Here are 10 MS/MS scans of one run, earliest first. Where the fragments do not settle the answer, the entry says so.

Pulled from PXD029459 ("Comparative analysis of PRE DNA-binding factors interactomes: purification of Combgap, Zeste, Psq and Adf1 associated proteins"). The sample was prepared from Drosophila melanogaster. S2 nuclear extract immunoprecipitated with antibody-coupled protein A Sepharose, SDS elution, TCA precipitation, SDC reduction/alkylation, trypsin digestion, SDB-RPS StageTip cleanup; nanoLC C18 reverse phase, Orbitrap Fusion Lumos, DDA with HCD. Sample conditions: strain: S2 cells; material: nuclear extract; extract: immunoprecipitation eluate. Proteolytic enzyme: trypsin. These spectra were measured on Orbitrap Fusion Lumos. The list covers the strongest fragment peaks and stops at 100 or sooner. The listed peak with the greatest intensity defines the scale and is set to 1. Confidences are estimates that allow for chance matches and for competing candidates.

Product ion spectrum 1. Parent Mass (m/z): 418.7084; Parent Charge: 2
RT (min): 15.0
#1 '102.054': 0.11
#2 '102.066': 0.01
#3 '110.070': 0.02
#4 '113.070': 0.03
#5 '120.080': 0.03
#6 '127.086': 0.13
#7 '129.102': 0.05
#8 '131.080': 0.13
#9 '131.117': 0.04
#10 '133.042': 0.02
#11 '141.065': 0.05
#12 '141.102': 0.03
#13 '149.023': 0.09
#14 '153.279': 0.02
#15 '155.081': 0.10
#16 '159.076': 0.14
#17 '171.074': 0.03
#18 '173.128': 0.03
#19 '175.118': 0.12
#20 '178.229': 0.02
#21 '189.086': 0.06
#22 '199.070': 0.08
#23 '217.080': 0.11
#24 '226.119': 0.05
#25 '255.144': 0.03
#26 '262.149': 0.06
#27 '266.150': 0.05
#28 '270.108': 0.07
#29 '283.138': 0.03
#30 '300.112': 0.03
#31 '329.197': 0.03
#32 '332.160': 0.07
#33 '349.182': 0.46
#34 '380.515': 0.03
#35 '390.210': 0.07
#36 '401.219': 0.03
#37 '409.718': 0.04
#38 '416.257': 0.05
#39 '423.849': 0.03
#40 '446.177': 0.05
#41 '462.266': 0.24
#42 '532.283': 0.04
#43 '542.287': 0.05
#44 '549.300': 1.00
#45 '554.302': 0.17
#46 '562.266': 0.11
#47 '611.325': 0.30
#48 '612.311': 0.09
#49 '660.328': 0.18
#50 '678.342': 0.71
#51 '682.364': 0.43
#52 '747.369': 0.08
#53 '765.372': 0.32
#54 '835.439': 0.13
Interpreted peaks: 175.118: y1, 262.149: y2, 349.182: y3, 678.342: y6, 765.372: y7, 159.076: b2, 332.160: y3-NH3, 660.328: y6-H2O, 141.065: b2-H2O, 131.080: a2
Leading candidate: ASTLDSSR
Estimated confidence: likely, 65%
Runners-up: ASTDLSSR [long shot, 10%]; something unlisted [long shot, 25%]
Observed mass: 835.402 Da

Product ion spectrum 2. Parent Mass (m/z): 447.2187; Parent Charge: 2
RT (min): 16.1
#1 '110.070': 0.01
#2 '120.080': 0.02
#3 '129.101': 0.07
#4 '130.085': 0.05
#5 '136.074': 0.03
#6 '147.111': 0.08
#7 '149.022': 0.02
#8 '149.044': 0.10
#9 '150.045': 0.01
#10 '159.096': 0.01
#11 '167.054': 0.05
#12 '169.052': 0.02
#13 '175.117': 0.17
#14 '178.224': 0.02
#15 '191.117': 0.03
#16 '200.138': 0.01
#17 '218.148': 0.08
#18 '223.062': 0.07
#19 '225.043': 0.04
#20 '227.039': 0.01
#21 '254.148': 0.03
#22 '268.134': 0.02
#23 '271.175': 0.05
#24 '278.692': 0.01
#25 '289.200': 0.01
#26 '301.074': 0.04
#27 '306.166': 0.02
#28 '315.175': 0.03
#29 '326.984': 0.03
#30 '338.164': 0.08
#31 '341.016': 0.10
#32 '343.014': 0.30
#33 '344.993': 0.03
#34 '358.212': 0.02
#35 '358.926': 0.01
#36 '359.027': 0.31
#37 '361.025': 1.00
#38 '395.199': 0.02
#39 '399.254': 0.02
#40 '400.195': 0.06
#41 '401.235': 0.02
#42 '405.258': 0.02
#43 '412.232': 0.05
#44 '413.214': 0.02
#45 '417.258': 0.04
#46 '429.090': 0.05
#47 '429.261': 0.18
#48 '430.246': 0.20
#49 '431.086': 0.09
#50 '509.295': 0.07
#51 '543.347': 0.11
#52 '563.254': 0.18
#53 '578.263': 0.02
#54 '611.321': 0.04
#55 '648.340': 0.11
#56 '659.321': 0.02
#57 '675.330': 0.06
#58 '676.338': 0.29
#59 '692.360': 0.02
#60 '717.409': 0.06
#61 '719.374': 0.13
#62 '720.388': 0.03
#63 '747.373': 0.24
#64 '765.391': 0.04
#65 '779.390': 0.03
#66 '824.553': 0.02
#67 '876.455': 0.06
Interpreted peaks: -
Leading candidate: unassigned
Observed mass: 892.423 Da

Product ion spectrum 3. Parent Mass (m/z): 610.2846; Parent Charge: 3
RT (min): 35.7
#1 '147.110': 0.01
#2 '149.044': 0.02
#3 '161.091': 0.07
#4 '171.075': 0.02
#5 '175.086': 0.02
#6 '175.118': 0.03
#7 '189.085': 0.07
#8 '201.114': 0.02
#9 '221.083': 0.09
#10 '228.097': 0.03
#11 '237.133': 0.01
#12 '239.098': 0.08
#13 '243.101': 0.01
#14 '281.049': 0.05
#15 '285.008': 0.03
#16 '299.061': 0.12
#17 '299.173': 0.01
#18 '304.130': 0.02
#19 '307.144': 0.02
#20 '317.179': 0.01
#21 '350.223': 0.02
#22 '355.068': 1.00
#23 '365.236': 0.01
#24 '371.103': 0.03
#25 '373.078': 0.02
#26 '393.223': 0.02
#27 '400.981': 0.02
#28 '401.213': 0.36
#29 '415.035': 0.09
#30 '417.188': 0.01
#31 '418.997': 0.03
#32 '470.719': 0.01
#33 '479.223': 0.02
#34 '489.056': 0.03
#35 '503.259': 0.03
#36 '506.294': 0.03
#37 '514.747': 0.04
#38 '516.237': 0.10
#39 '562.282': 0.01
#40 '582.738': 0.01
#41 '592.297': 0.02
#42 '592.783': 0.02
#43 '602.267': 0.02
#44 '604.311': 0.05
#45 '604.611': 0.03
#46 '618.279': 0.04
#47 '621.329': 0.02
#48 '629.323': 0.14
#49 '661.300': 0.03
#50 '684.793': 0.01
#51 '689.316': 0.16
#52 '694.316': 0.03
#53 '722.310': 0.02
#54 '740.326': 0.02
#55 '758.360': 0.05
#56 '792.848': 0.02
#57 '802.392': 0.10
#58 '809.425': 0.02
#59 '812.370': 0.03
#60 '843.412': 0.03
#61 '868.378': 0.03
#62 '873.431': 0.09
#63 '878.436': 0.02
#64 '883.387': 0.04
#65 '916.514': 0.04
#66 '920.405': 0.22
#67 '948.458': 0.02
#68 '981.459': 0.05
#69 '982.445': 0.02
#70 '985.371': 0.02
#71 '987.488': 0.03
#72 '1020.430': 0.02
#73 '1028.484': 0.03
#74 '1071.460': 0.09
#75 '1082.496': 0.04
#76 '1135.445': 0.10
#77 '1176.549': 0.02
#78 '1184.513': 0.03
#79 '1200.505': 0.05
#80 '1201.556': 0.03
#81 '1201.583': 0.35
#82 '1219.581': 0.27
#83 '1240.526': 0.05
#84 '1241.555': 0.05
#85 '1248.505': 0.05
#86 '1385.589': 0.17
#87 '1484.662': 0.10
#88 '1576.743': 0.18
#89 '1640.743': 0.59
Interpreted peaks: 175.118: y1, 401.213: y3, 201.114: y3++, 516.237: y4, 629.323: y5, 758.360: y6, 1020.430: y8, 1135.445: y9, 1385.589: y11, 1484.662: y12, 1640.743: y14, 189.085: b2, 809.425: b8, 1071.460: b10, 1200.505: b11, 684.793: y11-NH3++, 1576.743: y14-CH4SO, 812.370: y14-NH3++, 171.075: b2-H2O, 228.097: b3-H2O, 161.091: a2, 604.611: precursor-NH3+++, 393.223: int(GVVH)
Leading candidate: STGVVHIDM(+15.99)DELDPER
Estimated confidence: near certain, 99%
Runners-up: none
Chemical formula: C75H121N21O30S; Calculated monoisotopic mass: 1827.8309 Da; Observed mass: 1827.832 Da; Order taken from the database: S1-T2, G3-V4, H6-I7, M9-D10, P14-E15
Likely also present: KQC(+57.02)ANLQNAIADAEQR [z=3] - 417.188: b3, 602.267: b5, 618.279: y5, 689.316: y6, 843.412: b7, 873.431: y8, 1028.484: b9

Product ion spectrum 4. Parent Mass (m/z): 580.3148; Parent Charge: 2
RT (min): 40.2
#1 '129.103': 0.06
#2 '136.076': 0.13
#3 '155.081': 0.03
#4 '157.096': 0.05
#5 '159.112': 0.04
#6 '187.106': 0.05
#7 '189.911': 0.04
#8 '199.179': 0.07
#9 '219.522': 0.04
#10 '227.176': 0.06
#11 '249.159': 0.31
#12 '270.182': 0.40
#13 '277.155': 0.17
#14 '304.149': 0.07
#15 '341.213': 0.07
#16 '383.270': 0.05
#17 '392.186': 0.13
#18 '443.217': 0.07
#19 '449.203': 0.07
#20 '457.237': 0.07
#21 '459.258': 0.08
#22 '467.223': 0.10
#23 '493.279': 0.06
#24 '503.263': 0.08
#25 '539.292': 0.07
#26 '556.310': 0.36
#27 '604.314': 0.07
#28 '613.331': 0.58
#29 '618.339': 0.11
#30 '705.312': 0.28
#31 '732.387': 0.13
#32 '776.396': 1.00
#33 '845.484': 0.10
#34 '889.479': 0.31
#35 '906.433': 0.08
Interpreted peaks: 604.314: y5, 732.387: y6, 187.106: b2, 556.310: b5, 539.292: b5-NH3, 159.112: a2
Leading candidate: SVQLQFPNAR
Estimated confidence: long shot, 35%
Runners-up: something unlisted [likely, 65%]
Observed mass: 1158.615 Da

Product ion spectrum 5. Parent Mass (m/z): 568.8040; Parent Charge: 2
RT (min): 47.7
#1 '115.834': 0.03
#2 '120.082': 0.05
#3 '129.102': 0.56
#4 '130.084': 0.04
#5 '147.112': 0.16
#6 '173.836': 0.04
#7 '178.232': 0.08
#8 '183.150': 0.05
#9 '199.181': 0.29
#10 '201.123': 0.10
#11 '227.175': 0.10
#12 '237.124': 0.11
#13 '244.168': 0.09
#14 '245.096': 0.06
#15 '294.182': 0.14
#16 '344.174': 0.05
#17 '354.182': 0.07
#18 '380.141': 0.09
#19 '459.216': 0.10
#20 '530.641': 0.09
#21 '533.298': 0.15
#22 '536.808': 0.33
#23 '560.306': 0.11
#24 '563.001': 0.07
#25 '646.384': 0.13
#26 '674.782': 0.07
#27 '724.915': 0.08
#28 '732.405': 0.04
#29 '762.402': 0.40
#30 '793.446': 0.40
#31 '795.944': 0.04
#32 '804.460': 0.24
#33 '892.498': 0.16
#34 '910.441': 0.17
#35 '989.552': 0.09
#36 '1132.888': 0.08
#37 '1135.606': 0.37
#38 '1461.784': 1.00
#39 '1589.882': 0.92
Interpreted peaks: 147.112: y1, 533.298: y5, 646.384: y6, 793.446: y7, 892.498: y8, 989.552: y9, 245.096: b2, 129.102: y1-H2O, 130.084: y1-NH3, 536.808: precursor-CH4SO++, 120.082: imm F
Leading candidate: M(+15.99)PVFLGSLEK
Estimated confidence: very likely, 95%
Runners-up: none
Chemical formula: C52H85N11O15S; Calculated monoisotopic mass: 1135.5947 Da; Source protein: RE57978p (Dmel\CG18528, Q9VC87); Residues: 399-408; Observed mass: 1135.593 Da; Order taken from the database: G6-E9

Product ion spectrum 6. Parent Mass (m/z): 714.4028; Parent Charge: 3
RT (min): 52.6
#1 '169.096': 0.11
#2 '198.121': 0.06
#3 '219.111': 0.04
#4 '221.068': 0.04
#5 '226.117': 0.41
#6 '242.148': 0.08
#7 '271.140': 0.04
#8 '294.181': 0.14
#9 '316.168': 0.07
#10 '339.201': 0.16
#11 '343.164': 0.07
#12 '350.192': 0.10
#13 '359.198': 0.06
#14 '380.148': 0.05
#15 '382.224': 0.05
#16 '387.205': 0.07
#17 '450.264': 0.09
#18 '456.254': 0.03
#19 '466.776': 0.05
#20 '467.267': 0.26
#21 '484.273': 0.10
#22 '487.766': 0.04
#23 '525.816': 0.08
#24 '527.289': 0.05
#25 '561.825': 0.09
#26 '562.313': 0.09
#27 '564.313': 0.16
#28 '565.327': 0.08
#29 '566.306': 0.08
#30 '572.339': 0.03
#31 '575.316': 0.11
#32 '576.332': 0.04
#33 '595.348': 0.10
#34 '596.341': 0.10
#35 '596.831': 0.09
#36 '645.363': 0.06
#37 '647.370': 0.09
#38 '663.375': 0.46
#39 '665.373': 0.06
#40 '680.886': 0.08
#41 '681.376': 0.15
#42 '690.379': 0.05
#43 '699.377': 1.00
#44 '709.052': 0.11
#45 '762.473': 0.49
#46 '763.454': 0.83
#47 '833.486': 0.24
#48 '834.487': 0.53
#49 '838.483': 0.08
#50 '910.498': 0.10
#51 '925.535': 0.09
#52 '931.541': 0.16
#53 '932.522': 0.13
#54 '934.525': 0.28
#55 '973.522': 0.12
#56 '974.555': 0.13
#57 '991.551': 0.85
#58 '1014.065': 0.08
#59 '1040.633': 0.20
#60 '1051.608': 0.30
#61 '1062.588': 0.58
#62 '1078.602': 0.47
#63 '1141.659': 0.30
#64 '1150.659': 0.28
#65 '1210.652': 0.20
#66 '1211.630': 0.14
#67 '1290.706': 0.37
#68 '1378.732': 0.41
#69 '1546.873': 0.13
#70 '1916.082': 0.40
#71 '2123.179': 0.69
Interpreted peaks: -
Leading candidate: unassigned
Observed mass: 2140.187 Da
A peptide near this m/z would explain some peaks: PQLQKPAPAFAGTAVVNGVFK [z=3] - 226.117: b2, 294.181: y2, 339.201: b3, 564.313: y5, 833.486: y8, 931.541: b9, 991.551: y10, 1062.588: y11, 1078.602: b10

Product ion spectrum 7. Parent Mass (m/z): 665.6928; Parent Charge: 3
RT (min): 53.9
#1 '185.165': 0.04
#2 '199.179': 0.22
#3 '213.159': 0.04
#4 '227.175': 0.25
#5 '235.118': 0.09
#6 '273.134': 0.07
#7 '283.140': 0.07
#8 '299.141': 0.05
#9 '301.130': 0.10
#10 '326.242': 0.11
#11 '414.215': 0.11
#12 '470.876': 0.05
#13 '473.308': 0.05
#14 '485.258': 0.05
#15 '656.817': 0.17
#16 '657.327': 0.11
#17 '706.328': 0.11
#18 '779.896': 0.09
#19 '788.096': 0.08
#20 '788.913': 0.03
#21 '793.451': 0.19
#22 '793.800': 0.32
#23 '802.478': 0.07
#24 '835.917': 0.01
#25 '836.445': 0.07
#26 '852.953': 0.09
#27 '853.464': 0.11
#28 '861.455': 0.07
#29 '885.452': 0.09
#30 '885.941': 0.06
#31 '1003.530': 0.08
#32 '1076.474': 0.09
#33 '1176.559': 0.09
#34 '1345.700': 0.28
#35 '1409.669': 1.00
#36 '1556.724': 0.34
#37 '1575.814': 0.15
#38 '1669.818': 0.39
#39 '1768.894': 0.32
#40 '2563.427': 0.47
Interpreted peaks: 1076.474: y9, 656.817: y11++, 1409.669: y12, 1556.724: y13, 1669.818: y14, 1768.894: y15, 227.175: b2, 326.242: b3, 199.179: a2, 185.165: int(LV-CO), 213.159: int(LV), 235.118: int(PH), 473.308: int(LVLF)
Leading candidate: ILVLFPHVNEGHFAVM(+15.99)R
Estimated confidence: very likely, 90%
Runners-up: none
Chemical formula: C93H143N25O22S; Calculated monoisotopic mass: 1994.0560 Da; Source protein: RE07815p (Ugt317A1, Q9W228); Residues: 27-43; Observed mass: 1994.057 Da; Order taken from the database: H7-V8, N9-R17

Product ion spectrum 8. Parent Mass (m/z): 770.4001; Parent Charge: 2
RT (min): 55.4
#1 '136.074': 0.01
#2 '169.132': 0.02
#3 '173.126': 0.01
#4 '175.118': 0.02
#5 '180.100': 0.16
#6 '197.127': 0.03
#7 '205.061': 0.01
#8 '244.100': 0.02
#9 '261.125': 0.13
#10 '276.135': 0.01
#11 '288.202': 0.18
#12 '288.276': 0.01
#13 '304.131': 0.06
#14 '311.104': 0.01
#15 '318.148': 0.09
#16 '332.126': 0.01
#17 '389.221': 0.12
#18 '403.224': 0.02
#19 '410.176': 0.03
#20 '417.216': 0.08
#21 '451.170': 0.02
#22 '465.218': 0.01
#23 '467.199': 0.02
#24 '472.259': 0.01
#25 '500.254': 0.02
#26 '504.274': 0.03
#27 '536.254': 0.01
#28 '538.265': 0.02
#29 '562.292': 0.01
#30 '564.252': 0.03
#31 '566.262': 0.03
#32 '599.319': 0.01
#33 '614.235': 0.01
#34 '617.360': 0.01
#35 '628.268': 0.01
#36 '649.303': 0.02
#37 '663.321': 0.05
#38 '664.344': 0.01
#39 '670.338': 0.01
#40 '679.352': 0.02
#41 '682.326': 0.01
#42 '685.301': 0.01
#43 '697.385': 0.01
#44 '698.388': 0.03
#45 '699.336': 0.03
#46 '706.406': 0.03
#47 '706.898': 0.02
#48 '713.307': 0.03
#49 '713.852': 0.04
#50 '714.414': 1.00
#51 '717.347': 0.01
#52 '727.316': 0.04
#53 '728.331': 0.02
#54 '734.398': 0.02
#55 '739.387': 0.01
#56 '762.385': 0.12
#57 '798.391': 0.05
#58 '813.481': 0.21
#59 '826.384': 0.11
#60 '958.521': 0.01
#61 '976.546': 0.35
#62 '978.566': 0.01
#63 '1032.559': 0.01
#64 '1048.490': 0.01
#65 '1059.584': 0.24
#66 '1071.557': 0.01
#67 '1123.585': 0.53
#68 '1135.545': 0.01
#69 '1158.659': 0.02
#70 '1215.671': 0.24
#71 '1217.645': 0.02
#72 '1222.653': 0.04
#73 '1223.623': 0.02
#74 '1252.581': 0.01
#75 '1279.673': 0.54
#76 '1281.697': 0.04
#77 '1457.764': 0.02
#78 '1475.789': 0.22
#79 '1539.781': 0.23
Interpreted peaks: 175.118: y1, 288.202: y2, 403.224: y3, 504.274: y4, 617.360: y5, 714.414: y6, 813.481: y7, 976.546: y8, 1123.585: y9, 562.292: y9++, 1222.653: y10, 1279.673: y11, 713.852: y12++, 261.125: b2, 318.148: b3, 417.216: b4, 564.252: b5, 727.316: b6, 826.384: b7, 1252.581: b11, 697.385: y6-NH3, 958.521: y8-H2O, 1059.584: y9-CH4SO, 1215.671: y11-CH4SO, 197.127: b2-CH4SO, 500.254: b5-CH4SO, 762.385: b7-CH4SO, 389.221: a4, 536.254: a5, 798.391: a7, 1539.781: precursor, 205.061: int(M(+15.99)G), 304.131: int(M(+15.99)GV), 311.104: int(M(+15.99)Y), 410.176: int(VM(+15.99)Y), 451.170: int(M(+15.99)GVM(+15.99)), 136.074: imm Y
Leading candidate: LM(+15.99)GVM(+15.99)YVPLTDLR
Estimated confidence: near certain, 99%
Runners-up: none
Chemical formula: C68H114N16O20S2; Calculated monoisotopic mass: 1538.7837 Da; Observed mass: 1538.786 Da; Order taken from the database: none

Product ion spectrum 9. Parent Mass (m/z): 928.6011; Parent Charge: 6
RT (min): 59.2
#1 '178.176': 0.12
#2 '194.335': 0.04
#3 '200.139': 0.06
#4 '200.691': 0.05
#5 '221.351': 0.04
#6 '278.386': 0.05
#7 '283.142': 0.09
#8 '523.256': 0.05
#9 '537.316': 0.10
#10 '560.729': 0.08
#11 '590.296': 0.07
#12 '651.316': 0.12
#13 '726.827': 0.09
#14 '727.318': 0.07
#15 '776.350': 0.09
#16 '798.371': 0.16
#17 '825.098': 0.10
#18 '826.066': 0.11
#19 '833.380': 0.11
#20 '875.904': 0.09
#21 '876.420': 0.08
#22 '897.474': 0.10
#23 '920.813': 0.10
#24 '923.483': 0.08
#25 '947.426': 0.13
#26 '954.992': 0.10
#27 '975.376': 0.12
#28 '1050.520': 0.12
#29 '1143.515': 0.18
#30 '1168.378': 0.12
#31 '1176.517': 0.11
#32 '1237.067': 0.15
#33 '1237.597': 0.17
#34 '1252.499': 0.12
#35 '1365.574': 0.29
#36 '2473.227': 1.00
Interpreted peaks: -
Leading candidate: unidentified
Observed mass: 5565.563 Da

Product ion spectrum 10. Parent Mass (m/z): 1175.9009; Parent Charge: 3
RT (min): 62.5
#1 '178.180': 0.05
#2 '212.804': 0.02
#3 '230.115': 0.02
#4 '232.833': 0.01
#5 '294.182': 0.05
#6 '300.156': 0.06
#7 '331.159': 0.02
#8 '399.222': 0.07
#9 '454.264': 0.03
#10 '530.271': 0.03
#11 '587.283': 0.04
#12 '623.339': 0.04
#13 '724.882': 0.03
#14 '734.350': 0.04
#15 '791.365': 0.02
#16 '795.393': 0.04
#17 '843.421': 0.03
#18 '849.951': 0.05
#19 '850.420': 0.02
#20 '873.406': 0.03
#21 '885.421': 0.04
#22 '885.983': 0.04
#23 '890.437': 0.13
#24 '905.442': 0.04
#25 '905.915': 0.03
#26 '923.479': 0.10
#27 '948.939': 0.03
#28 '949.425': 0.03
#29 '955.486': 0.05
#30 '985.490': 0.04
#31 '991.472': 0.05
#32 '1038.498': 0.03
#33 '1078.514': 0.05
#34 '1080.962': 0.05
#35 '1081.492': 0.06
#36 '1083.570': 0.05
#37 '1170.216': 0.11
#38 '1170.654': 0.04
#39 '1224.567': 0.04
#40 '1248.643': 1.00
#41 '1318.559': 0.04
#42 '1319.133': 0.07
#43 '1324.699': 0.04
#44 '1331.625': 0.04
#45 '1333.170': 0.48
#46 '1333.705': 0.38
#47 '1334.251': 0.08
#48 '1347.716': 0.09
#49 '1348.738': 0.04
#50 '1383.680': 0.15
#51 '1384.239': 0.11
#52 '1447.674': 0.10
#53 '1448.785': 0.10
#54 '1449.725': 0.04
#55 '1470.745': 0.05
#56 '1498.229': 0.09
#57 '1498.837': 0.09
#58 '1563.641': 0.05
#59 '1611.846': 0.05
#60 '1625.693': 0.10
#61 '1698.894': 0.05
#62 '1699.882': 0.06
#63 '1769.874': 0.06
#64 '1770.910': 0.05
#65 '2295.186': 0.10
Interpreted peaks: 294.182: y2, 623.339: y5, 795.393: y7, 923.479: y8, 1038.498: y9, 1248.643: y11, 1347.716: y12, 1448.785: y13, 724.882: y13++, 1611.846: y14, 1769.874: y16, 587.283: b5, 734.350: b6, 791.365: b7, 890.437: b8, 991.472: b9, 1078.514: b10, 873.406: b8-NH3, 1625.693: b15-H2O, 905.915: b17-NH3++, 948.939: b18-H2O++, 949.425: b18-NH3++, 1081.492: b20-NH3++, 1170.216: precursor-NH3+++, 454.264: int(PLDK)
Leading candidate: KNENTFGVTSTFDDSLASYTVPLDKGDSLEFK
Estimated confidence: near certain, 99%
Runners-up: none
Chemical formula: C156H237N37O56; Calculated monoisotopic mass: 3524.6835 Da; Source protein: Ataxin-2 homolog (Atx2, Q8SWR8); Residues: 194-225; Observed mass: 3524.681 Da; Order taken from the database: K1-T5, T11-L16, A17-S18, P22-L23, G26-D27, S28-E30, F31-K32